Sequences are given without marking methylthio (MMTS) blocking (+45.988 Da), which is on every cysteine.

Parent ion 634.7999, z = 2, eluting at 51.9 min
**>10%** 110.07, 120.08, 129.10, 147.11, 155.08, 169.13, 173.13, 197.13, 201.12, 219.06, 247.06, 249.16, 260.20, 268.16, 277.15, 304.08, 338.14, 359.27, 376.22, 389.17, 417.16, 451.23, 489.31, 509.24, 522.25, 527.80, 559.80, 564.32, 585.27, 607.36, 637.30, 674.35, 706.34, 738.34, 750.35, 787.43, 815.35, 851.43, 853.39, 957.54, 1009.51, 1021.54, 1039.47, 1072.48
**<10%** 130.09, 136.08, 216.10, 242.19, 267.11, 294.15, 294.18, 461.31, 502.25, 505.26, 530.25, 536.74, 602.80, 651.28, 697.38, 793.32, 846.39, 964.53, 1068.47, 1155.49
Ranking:
  CPGLLTQSQM(ox)K picked at isotope +1	90%
  LSSQMAEDM(ox)LK	5%
The fragments do not clearly separate these candidates.
Calculated mass: 1266.5771 Da | Measured neutral mass: 1267.585 Da (M+1 peak) | Order not fixed by the main ion series: none
Ions assigned, assuming the first: 147.11 = y1, 294.15 = y2, 509.24 = y4, 637.30 = y5, 738.34 = y6, 851.43 = y7, 1021.54 = y9, 559.80 = y10^2+, 247.06 = b2, 304.08 = b3, 417.16 = b4, 530.25 = b5, 846.39 = b8, 129.10 = y1-H2O, 130.09 = y1-NH3, 674.35 = y6-CH4SO, 787.43 = y7-CH4SO, 957.54 = y9-CH4SO, 527.80 = y10-CH4SO^2+, 219.06 = a2, 389.17 = a4, 502.25 = a5, 268.16 = internal PGL

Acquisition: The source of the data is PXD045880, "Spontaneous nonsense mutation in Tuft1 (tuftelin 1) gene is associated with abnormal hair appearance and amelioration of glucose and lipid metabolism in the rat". Organism: Rattus norvegicus. Sample details: strain: BXH6 recombinant inbred; material: liver; genotype: Tuft1 nonsense mutant. Protein cleavage by trypsin. Run on Orbitrap Exploris 480, fragmented with HCD.